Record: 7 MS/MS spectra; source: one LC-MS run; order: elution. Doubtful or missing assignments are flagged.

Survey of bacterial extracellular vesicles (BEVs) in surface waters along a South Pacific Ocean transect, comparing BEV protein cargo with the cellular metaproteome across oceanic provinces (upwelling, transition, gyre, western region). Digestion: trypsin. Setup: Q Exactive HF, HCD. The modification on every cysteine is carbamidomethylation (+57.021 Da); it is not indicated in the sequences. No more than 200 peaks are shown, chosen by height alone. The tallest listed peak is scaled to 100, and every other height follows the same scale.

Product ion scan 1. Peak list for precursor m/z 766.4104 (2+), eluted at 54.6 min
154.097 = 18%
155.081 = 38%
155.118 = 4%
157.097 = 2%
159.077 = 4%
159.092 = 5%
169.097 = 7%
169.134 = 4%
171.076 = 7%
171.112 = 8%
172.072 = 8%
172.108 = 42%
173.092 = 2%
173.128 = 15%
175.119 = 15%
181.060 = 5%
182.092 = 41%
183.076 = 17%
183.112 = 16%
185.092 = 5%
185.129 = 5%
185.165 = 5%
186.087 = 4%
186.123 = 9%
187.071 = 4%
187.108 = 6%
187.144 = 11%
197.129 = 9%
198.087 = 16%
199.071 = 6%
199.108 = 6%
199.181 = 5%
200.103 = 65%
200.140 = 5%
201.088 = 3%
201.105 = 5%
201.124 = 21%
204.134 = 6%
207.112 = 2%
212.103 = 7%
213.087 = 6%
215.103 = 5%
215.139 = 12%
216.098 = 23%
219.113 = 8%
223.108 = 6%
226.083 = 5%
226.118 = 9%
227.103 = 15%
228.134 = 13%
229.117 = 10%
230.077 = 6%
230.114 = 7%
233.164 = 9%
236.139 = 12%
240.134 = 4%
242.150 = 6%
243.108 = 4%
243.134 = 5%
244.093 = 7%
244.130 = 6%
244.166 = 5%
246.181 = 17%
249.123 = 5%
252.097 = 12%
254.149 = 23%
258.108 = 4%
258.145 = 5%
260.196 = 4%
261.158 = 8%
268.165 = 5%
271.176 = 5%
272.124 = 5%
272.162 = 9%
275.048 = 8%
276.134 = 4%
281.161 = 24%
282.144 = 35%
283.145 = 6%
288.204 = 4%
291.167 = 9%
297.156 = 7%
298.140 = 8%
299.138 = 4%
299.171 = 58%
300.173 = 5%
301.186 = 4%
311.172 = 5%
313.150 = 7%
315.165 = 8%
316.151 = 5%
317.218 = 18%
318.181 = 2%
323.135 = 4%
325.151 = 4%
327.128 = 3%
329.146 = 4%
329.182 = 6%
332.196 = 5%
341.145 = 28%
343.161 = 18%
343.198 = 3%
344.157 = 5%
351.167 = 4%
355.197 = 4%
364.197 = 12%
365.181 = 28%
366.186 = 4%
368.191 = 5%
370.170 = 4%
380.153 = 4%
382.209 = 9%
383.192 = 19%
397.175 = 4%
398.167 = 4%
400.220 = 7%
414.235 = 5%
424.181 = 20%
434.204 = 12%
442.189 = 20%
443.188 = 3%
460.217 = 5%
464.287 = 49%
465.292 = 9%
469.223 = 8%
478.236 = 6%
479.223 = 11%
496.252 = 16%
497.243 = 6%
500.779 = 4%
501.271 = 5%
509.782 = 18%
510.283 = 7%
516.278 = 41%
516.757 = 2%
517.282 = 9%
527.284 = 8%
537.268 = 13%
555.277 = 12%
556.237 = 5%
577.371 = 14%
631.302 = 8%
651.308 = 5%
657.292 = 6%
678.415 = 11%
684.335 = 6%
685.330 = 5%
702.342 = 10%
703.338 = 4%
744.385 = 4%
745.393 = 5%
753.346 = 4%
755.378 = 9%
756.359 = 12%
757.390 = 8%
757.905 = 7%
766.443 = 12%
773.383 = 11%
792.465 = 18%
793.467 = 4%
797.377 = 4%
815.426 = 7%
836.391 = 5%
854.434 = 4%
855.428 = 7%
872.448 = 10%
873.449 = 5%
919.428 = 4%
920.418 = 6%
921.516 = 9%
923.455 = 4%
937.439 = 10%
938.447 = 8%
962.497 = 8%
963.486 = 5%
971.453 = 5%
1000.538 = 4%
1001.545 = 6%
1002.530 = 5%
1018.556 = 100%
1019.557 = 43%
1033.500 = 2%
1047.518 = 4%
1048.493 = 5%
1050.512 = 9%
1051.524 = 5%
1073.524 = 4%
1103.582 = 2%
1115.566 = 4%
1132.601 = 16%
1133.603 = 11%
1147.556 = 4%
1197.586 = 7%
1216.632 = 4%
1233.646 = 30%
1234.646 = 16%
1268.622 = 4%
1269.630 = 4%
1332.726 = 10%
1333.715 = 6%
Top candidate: QAVTNPQ[+0.9840]NTLFAVK (0.90); QAVTNPQN[+0.9840]TLFAVK (0.05)
The fragments leave the site open.
Mods: deamidation on Q7
Fragment ions (top candidate):
246.181  y2
317.218  y3
464.287  y4
577.371  y5
678.415  y6
792.465  y7
1018.556  y9
509.782  y9^2
1132.601  y10
1233.646  y11
1332.726  y12
200.103  b2
299.171  b3
400.220  b4
1000.538  y9-H2O
500.779  y9-H2O^2
501.271  y9-NH3^2
1115.566  y10-NH3
1216.632  y11-NH3
182.092  b2-H2O
183.076  b2-NH3
281.161  b3-H2O
282.144  b3-NH3
382.209  b4-H2O
383.192  b4-NH3
496.252  b5-H2O
836.391  b8-H2O
937.439  b9-H2O
1050.512  b10-H2O
1197.586  b11-H2O
1268.622  b12-H2O
172.108  a2
271.176  a3
171.112  internal-AV
173.128  internal-VT-CO
183.112  internal-VT-H2O
187.144  internal-TL-CO
197.129  internal-TL-H2O
198.087  internal-TN-H2O
199.108  internal-PQ[+0.9840]-CO
201.124  internal-VT
212.103  internal-NP
215.139  internal-TL
216.098  internal-TN
219.113  internal-FA
227.103  internal-PQ[+0.9840]
233.164  internal-LF-CO
244.093  internal-Q[+0.9840]N
254.149  internal-AVT-H2O
261.158  internal-LF
272.162  internal-AVT
297.156  internal-VTN-H2O
311.172  internal-NTL-H2O
313.150  internal-TNP
315.165  internal-VTN
318.181  internal-FAV
329.182  internal-NTL
332.196  internal-LFA
341.145  internal-NPQ[+0.9840]
555.277  internal-PQ[+0.9840]NTL
702.342  internal-PQ[+0.9840]NTLF
201.105  b2 iso1
283.145  b3-NH3 iso1
300.173  b3 iso1
465.292  y4 iso1
510.283  y9^2 iso1
793.467  y7 iso1
938.447  b9-H2O iso1
1019.557  y9 iso1
1051.524  b10-H2O iso1
1133.603  y10 iso1
1234.646  y11 iso1
1269.630  b12-H2O iso1

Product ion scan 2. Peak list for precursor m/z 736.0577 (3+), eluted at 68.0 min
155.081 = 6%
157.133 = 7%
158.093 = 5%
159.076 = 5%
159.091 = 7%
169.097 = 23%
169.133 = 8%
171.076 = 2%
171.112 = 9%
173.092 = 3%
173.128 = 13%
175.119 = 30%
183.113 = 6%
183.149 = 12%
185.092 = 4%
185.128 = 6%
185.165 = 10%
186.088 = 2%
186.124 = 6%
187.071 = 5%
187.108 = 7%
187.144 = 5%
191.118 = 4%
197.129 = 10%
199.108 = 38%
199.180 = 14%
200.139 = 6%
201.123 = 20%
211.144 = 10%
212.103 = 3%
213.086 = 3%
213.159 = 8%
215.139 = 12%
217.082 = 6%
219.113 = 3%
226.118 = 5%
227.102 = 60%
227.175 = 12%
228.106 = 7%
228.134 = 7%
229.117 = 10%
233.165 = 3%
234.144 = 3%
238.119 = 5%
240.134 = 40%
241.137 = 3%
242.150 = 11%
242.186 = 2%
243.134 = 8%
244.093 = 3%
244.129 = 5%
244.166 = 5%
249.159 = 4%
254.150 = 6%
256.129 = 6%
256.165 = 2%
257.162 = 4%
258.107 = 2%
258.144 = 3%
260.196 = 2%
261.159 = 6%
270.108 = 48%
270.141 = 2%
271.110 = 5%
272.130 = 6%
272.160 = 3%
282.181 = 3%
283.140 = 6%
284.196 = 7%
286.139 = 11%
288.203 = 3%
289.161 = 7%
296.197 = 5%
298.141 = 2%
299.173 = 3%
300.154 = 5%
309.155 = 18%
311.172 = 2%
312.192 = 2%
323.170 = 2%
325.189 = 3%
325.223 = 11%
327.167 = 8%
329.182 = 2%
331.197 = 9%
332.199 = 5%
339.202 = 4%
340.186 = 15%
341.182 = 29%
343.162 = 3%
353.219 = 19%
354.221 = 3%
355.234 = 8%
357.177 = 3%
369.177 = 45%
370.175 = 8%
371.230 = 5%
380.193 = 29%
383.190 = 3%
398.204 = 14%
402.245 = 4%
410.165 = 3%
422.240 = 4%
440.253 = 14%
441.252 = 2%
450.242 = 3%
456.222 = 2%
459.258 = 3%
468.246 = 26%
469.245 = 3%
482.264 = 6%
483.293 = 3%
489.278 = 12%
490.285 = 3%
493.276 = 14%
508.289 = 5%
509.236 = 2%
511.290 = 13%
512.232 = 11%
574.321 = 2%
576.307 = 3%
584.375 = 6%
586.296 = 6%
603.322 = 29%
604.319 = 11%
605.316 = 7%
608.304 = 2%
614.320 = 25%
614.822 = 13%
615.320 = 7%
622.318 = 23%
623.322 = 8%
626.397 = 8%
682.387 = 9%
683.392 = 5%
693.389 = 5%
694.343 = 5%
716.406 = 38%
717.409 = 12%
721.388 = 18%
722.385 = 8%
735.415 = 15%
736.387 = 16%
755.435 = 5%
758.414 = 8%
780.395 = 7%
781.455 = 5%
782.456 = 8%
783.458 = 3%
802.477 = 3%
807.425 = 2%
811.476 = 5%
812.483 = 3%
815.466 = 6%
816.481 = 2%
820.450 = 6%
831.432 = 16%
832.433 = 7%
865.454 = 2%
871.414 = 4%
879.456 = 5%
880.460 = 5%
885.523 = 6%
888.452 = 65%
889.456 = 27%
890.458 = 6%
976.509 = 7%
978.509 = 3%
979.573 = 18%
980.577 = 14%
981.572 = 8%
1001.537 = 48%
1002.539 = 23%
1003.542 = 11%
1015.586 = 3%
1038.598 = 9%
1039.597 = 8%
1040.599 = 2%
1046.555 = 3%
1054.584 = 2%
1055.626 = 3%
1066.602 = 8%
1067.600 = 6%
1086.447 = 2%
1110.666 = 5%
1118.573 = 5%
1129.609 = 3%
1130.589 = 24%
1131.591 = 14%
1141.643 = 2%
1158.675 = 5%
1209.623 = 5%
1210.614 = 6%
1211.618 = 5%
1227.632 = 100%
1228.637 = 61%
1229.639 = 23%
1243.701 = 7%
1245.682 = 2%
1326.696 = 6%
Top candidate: unidentified

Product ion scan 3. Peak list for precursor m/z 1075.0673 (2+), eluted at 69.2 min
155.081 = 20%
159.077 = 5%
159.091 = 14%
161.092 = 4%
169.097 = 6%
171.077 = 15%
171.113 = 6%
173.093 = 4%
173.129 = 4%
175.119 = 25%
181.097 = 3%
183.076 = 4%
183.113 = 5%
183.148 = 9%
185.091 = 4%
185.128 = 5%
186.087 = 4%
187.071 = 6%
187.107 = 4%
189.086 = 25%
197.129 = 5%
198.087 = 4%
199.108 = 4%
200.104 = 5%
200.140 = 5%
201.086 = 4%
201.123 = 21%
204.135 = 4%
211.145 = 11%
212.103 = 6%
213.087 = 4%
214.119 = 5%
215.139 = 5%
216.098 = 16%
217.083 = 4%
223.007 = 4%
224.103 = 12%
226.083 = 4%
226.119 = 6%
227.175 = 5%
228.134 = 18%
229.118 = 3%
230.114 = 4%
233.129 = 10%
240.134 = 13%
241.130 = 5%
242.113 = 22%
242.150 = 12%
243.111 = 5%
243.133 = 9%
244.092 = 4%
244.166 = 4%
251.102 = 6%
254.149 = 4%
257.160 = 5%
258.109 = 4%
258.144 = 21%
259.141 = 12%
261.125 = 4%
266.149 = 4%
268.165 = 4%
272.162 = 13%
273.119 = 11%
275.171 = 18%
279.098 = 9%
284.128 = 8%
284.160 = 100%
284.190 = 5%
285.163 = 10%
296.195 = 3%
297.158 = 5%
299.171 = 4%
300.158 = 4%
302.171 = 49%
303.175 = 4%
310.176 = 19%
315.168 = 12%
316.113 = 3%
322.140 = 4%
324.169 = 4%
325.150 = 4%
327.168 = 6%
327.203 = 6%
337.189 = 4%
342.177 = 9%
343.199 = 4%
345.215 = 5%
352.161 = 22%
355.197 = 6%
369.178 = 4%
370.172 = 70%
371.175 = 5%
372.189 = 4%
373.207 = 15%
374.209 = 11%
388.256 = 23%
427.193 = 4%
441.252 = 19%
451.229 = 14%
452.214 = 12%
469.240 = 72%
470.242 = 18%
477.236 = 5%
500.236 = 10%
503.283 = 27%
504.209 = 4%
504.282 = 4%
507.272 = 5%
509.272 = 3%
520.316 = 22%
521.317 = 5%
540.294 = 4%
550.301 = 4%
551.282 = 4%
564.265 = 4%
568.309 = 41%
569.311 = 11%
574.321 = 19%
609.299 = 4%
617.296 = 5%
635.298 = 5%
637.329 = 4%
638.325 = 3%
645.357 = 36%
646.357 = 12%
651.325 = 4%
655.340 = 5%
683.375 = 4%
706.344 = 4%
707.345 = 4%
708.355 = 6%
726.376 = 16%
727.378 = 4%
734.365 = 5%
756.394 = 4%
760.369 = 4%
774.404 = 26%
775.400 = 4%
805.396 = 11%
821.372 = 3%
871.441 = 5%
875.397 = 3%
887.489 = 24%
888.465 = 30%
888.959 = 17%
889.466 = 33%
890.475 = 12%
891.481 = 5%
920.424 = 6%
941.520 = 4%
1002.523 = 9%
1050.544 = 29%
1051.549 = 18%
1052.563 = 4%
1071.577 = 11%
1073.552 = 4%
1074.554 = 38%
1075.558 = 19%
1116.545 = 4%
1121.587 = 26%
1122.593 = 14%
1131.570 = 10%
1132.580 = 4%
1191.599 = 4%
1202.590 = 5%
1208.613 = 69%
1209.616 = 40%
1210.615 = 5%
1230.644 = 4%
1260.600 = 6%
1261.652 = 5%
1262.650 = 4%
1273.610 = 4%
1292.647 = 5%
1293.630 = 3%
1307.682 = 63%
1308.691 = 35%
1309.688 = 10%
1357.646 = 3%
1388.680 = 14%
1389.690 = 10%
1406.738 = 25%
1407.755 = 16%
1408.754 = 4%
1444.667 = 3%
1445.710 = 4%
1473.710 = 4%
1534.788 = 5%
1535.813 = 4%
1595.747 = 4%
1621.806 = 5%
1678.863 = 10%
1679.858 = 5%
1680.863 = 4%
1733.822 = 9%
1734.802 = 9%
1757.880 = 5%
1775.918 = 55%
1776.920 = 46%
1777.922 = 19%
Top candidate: TSLAPGSQVVSAYLEAADLQK at M+1 (0.99)
Mods: none
Fragment ions:
275.171  y2
388.256  y3
503.283  y4
574.321  y5
645.357  y6
774.404  y7
887.489  y8
1050.544  y9
1121.587  y10
1208.613  y11
1307.682  y12
1406.738  y13
1534.788  y14
1678.863  y16
1775.918  y17
888.465  y17^2
189.086  b2
302.171  b3
373.207  b4
1261.652  b13
257.160  y2-H2O
258.144  y2-NH3
756.394  y7-H2O
1191.599  y11-NH3
1757.880  y17-H2O
171.077  b2-H2O
284.160  b3-H2O
355.197  b4-H2O
509.272  b6-H2O
161.092  a2
345.215  a4
155.081  internal-PG
159.077  internal-SA
169.097  internal-AP
173.093  internal-EA-CO
173.129  internal-SL-CO
183.076  internal-EA-H2O
183.113  internal-SL-H2O
185.128  internal-LA
187.071  internal-AD
187.107  internal-VS
198.087  internal-SQ-H2O
200.140  internal-QV-CO
201.086  internal-EA
201.123  internal-SL
215.139  internal-LE-CO
216.098  internal-SQ
224.103  internal-PGS-H2O
226.119  internal-APG
228.134  internal-QV
229.118  internal-DL
242.113  internal-PGS
242.150  internal-LQ
243.133  internal-LE
254.149  internal-SLA-H2O
258.109  internal-AAD
272.162  internal-SLA
273.119  internal-GSQ
297.158  internal-SQV-H2O
300.158  internal-ADL
315.168  internal-SQV
322.140  internal-SAY
327.203  internal-QVV
370.172  internal-PGSQ
372.189  internal-GSQV
469.240  internal-PGSQV
477.236  internal-AYLE
568.309  internal-PGSQVV
285.163  b3-H2O iso1
303.175  b3 iso1
371.175  internal-PGSQ iso1
470.242  internal-PGSQV iso1
504.282  y4 iso1
569.311  internal-PGSQVV iso1
646.357  y6 iso1
888.959  y17^2 iso1
889.466  y17^2 iso2
1051.549  y9 iso1
1122.593  y10 iso1
1209.616  y11 iso1
1210.615  y11 iso2
1262.650  b13 iso1
1308.691  y12 iso1
1309.688  y12 iso2
1679.858  y16 iso1
1680.863  y16 iso2
1776.920  y17 iso1
1777.922  y17 iso2

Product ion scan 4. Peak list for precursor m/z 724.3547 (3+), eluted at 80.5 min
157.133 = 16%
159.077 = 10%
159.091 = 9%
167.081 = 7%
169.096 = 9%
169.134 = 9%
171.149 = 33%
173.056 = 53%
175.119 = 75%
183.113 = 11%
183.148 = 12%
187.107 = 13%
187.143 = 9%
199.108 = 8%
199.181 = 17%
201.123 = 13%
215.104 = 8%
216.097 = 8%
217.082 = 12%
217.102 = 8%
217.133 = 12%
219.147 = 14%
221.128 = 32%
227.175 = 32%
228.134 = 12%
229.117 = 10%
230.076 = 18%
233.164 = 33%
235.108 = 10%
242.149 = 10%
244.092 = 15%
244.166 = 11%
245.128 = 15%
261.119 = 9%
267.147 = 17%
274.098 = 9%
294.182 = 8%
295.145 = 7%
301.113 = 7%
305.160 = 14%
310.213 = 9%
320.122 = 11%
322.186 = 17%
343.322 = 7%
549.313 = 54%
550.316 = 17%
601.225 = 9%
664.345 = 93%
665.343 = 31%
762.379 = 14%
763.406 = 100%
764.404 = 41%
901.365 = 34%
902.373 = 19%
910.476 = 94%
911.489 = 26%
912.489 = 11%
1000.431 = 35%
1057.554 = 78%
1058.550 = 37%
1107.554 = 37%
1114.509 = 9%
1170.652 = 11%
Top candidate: DGAGDGQGKDVLFFVDNIFR at M+1 (0.99)
Mods: none
Fragment ions:
175.119  y1
322.186  y2
549.313  y4
664.345  y5
763.406  y6
910.476  y7
1057.554  y8
173.056  b2
244.092  b3
301.113  b4
601.225  b7
901.365  b10
1000.431  b11
305.160  y2-NH3
216.097  a3
187.107  internal-DV-CO
215.104  internal-DV
228.134  internal-NI
230.076  internal-DN
267.147  internal-FF-CO
295.145  internal-FF
550.316  y4 iso1
665.343  y5 iso1
764.404  y6 iso1
902.373  b10 iso1
1058.550  y8 iso1

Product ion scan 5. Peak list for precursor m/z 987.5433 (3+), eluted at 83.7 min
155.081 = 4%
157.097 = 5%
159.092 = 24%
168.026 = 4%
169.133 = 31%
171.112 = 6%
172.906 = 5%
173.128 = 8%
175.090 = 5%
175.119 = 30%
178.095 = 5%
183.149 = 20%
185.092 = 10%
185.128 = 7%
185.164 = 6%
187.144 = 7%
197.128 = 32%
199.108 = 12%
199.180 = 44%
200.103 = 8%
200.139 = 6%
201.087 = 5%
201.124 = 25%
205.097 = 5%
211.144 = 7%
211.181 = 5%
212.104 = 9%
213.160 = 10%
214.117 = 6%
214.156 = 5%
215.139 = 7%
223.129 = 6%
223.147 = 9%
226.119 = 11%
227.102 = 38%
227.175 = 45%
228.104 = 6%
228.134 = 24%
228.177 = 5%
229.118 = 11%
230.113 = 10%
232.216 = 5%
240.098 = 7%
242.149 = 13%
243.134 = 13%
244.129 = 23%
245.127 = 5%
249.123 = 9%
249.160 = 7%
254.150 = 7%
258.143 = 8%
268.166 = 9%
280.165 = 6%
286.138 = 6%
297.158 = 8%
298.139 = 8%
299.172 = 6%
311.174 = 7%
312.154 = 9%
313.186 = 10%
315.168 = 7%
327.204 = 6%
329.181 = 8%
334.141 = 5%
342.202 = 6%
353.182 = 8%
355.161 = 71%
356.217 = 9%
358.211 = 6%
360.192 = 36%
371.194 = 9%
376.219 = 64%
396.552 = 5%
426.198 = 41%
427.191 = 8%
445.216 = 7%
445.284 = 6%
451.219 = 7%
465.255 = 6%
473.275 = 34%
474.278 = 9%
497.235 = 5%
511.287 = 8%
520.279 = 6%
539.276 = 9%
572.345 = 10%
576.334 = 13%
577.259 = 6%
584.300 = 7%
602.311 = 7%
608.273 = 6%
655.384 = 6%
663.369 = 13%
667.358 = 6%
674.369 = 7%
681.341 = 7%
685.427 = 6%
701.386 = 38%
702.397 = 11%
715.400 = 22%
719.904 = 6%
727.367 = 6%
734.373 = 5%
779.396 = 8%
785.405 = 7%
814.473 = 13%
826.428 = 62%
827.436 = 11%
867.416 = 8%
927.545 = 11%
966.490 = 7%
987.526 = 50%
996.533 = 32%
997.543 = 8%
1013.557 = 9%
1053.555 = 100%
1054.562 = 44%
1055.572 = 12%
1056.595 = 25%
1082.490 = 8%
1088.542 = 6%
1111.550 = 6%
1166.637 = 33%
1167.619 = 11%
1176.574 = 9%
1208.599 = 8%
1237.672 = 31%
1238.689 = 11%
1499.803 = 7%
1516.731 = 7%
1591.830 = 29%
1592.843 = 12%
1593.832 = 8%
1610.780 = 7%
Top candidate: LLEPVYLVEIQAPEQALGGIYSTVTQK at M+1 (0.98)
Mods: none
Fragment ions:
376.219  y3
576.334  y5
663.369  y6
826.428  y7
996.533  y9
1053.555  y10
1166.637  y11
1237.672  y12
1591.830  y15
227.175  b2
356.217  b3
715.400  b6
927.545  b8
1056.595  b9
258.143  y2-NH3
358.211  y3-H2O
674.369  y13-H2O^2
199.180  a2
228.134  internal-LGG
242.149  internal-ALG
298.139  internal-APE
299.172  internal-ALGG
313.186  internal-IQA
329.181  internal-VTQ
342.202  internal-LVE
353.182  internal-EIQ-H2O
355.161  internal-PEQ
360.192  internal-PVY
371.194  internal-EIQ
426.198  internal-QAPE
451.219  internal-YSTV
473.275  internal-PVYL
572.345  internal-PVYLV
701.386  internal-PVYLVE
228.177  b2 iso1
474.278  internal-PVYL iso1
827.436  y7 iso1
997.543  y9 iso1
1054.562  y10 iso1
1055.572  y10 iso2
1592.843  y15 iso1

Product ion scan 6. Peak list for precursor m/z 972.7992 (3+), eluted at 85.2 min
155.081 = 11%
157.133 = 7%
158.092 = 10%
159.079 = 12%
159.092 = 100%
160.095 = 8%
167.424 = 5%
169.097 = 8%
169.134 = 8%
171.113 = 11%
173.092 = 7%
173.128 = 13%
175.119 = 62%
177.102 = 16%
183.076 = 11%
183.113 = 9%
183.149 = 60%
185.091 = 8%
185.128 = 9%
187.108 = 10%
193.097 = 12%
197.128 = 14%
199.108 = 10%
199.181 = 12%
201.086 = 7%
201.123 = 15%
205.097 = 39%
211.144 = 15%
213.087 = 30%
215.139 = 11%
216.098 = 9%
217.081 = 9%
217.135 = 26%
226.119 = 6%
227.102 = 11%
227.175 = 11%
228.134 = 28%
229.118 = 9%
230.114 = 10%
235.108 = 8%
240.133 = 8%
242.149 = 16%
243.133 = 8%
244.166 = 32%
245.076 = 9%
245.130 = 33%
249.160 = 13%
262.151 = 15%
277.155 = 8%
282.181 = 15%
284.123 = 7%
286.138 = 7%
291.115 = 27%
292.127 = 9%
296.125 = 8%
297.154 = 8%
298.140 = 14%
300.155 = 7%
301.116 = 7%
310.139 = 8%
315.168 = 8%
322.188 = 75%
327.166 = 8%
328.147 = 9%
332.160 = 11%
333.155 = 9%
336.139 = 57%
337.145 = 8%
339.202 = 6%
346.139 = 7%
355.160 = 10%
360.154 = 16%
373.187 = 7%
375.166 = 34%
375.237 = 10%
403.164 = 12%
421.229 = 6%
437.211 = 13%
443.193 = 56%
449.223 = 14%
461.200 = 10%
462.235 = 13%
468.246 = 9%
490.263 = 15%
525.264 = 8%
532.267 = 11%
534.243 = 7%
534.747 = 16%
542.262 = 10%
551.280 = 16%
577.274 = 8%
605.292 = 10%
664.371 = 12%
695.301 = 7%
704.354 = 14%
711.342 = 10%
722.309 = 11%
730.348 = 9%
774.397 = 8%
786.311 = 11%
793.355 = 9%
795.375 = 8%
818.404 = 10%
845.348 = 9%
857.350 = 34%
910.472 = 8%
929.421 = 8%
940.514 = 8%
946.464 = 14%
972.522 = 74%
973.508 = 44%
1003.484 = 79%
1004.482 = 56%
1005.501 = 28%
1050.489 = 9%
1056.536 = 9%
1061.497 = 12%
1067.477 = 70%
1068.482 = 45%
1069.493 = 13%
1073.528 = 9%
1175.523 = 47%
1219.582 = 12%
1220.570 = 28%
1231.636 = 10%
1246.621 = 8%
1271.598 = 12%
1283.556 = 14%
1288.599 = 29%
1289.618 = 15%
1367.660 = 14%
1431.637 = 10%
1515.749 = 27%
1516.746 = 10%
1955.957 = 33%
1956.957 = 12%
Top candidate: GFMLQPVGPEALGWFSEPIASM[+15.9949]DDFR at M+3 (0.90)
Mods: oxidation on M22
Fragment ions:
175.119  y1
322.188  y2
437.211  y3
786.311  y6
857.350  y7
1067.477  y9
534.243  y9^2
1283.556  y11
929.421  y16^2
1289.618  y23^2
205.097  b2
336.139  b3
449.223  b4
577.274  b5
1056.536  b10
158.092  y1-NH3
722.309  y6-CH4SO
1003.484  y9-CH4SO
177.102  a2
421.229  a4
242.149  internal-ALG
282.181  internal-PIA
284.123  internal-GPE
298.140  internal-PEA
339.202  internal-LQP
355.160  internal-GPEA
461.200  internal-FSEP
468.246  internal-PEALG
551.280  internal-PVGPEA
159.092  W immonium
160.095  W immonium iso1
337.145  b3 iso1
534.747  y9^2 iso1
1004.482  y9-CH4SO iso1
1068.482  y9 iso1
1069.493  y9 iso2

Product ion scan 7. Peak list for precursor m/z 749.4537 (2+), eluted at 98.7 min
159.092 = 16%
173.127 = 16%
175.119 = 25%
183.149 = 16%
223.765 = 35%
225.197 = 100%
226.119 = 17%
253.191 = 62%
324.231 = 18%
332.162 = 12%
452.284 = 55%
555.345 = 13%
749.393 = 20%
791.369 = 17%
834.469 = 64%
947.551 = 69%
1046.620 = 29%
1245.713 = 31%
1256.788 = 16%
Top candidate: [+26.0157]-LIAQVISSLTASLR (0.20); [+26.0157]-LLAQVISSLTASLR (0.20)
I/L variants: identical fragment masses.
Fragment ions (top candidate):
175.119  y1
834.469  y8
947.551  y9
1046.620  y10
1245.713  y12
253.191  b2
324.231  b3
452.284  b4
225.197  a2